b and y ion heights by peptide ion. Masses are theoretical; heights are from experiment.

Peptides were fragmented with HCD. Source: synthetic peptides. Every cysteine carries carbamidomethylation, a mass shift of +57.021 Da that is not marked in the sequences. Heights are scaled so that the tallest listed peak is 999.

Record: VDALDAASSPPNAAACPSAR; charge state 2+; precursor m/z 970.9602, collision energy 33
175.119 68 y_1
215.103 138 b_2
286.140 204 b_3
399.224 21 b_4
430.241 170 y_4
507.743 39 y_10(2+)
514.251 35 b_5
556.269 142 y_11(2+)
585.288 25 b_6
590.271 87 y_5
656.325 15 b_7
661.309 94 y_6
732.346 88 y_7
803.383 54 y_8
917.426 23 y_9
1014.479 132 y_10
1111.531 999 y_11
1198.563 298 y_12
1285.595 335 y_13
1356.632 183 y_14
1427.670 97 y_15
1542.697 75 y_16

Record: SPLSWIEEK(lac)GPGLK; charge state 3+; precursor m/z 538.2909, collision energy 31
147.113 240 y_1
185.092 89 b_2
260.197 213 y_2
298.176 236 b_3
317.218 120 y_3
336.208 43 y_6(2+)
385.208 81 b_4
414.271 177 y_4
465.251 53 y_8(2+)
471.293 999 y_5
571.287 80 b_5
671.409 412 y_6
684.372 121 b_6
763.417 133 y_13(2+)
800.451 239 y_7
813.414 67 b_7
929.494 295 y_8

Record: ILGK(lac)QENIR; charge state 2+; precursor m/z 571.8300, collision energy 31
175.119 698 y_1
227.175 239 b_2
266.148 10 y_4(2+)
284.197 44 b_3
288.203 56 y_2
402.246 141 y_3
430.235 80 y_6(2+)
458.746 48 y_7(2+)
484.313 32 b_4
515.288 193 y_8(2+)
531.289 187 y_4
659.347 429 y_5
741.414 4 b_6
855.457 13 b_7
859.463 89 y_6
916.485 999 y_7
1029.569 118 y_8

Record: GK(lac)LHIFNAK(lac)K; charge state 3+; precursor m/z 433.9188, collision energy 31
147.113 999 y_1
209.637 13 y_3(2+)
254.648 5 b_4(2+)
258.145 242 b_2
340.192 13 y_5(2+)
347.229 110 y_2
371.229 88 b_3
384.724 40 b_6(2+)
418.266 109 y_3
441.745 506 b_7(2+)
465.264 258 y_7(2+)
477.264 28 b_8(2+)
508.288 153 b_4
521.806 146 y_8(2+)
532.309 154 y_4
577.322 5 b_9(2+)
621.372 22 b_5
621.864 105 y_9(2+)
679.377 102 y_5
768.440 4 b_6
792.461 102 y_6
882.483 155 b_7
929.520 43 y_7
953.520 8 b_8

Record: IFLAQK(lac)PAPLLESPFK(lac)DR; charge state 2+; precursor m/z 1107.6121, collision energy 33
175.119 207 y_1
261.160 286 b_2
374.244 95 b_3
734.383 83 y_5
821.415 181 y_6
950.458 76 y_7
1063.542 69 y_8
1273.679 251 y_10
1344.716 51 y_11
1441.769 999 y_12
1641.885 111 y_13

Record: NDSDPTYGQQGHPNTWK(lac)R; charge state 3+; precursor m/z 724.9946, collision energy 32
175.119 154 y_1
230.077 664 b_2
317.109 90 b_3
375.235 59 y_2
432.136 107 b_4
437.233 73 y_6(2+)
505.762 23 y_7(2+)
529.189 28 b_5
561.314 38 y_3
598.302 36 y_9(2+)
630.237 11 b_6
662.331 104 y_10(2+)
690.842 200 y_11(2+)
756.311 1 b_14(2+)
776.405 40 y_5
793.300 3 b_7
822.898 106 y_13(2+)
871.424 999 y_14(2+)
873.458 588 y_6
928.937 74 y_15(2+)
972.453 115 y_16(2+)
1010.517 72 y_7
1029.967 7 y_17(2+)
1067.538 73 y_8
1195.597 44 y_9
1323.655 4 y_10
1380.677 55 y_11
1543.740 11 y_12
1644.788 1 y_13

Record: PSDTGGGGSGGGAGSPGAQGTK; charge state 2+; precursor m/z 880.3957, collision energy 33
147.113 61 y_1
300.119 22 b_3
305.182 28 y_3
458.188 37 b_5
930.464 344 y_11
1044.507 390 y_13
1131.539 604 y_14
1245.582 999 y_16
1460.672 21 y_19

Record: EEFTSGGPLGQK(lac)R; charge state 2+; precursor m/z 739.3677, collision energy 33
175.119 999 y_1
259.092 779 b_2
375.235 228 y_2
406.161 174 b_3
503.294 127 y_3
560.315 691 y_4
610.325 113 y_11(2+)
673.399 92 y_5
770.452 617 y_6
827.473 401 y_7
884.495 750 y_8
918.420 100 b_9
971.527 772 y_9
1072.575 362 y_10

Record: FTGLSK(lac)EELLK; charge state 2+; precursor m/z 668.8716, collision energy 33
147.113 187 y_1
249.123 273 b_2
260.197 134 y_2
306.145 183 b_3
373.281 111 y_3
416.245 18 y_6(2+)
419.229 24 b_4
459.761 94 y_7(2+)
502.324 179 y_4
506.261 9 b_5
516.303 44 y_8(2+)
544.814 17 y_9(2+)
595.337 23 y_10(2+)
631.366 192 y_5
831.482 264 y_6
918.514 999 y_7
964.462 20 b_8
1031.598 151 y_8
1088.620 975 y_9
1189.667 213 y_10

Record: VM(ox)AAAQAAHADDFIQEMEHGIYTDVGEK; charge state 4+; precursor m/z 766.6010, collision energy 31
147.113 302 y_1
247.111 573 b_2
276.155 73 y_2
318.148 358 b_3
333.177 402 y_3
389.185 24 b_4
432.245 710 y_4
460.222 9 b_5
547.272 114 y_5
559.777 353 y_10(2+)
584.756 55 b_12(2+)
588.281 93 b_6
624.299 83 y_11(2+)
648.320 117 y_6
689.819 78 y_12(2+)
730.355 28 b_8
754.340 145 y_13(2+)
778.683 169 y_20(3+)
802.362 186 y_21(3+)
811.383 167 y_7
818.370 178 y_14(2+)
826.041 67 y_22(3+)
874.912 47 y_15(2+)
892.406 210 y_24(3+)
908.903 20 b_17(2+)
916.085 133 y_25(3+)
924.467 32 y_8
939.764 999 y_26(3+)
948.446 33 y_16(2+)
981.489 272 y_9
1098.991 350 y_19(2+)
1118.548 101 y_10
1167.521 365 y_20(2+)
1168.505 372 b_12
1203.039 128 y_21(2+)
1208.538 67 b_22(2+)
1302.587 20 y_23(2+)
1315.574 37 b_13
1316.576 12 b_24(2+)
1482.661 34 y_27(2+)
1507.673 97 y_13
1635.732 21 y_14

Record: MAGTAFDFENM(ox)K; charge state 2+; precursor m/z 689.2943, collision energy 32
147.113 233 y_1
203.085 999 b_2
260.106 513 b_3
294.148 195 y_2
361.154 211 b_4
408.191 337 y_3
432.191 43 b_5
473.702 63 y_7(2+)
537.234 280 y_4
684.302 452 y_5
799.329 315 y_6
946.398 636 y_7
1017.435 257 y_8
1118.482 53 y_9
1175.504 281 y_10
1246.541 44 y_11